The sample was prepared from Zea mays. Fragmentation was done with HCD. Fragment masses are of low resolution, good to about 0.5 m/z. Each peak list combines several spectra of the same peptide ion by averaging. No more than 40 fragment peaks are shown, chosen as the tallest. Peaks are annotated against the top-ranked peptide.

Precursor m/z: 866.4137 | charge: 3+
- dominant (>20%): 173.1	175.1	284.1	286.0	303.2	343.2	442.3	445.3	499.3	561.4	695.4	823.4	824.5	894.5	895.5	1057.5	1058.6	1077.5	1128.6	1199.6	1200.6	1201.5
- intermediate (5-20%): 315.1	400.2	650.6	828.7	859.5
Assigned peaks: y7 at 823.4; y8 at 894.5; y6 or b8 at 695.4; y9 at 1057.5; y11 at 1199.6; y11 iso1 at 1200.6; y7 iso1 at 824.5; b5 at 442.3; b4 at 343.2; y10 at 1128.6; y9 iso1 at 1058.6; y1 at 175.1; y8 iso1 at 895.5; y4 at 445.3; y2 at 303.2; b3 at 286.0; b6 at 499.3; b13^2 at 650.6
Leading candidate: ADVGVGPVSWDDTVAAYAQSYAAQR
Assignment confidence: almost certain
Modified residues: none
Stretches of unproven order: A1-V3, P7-T13, Q19-Y21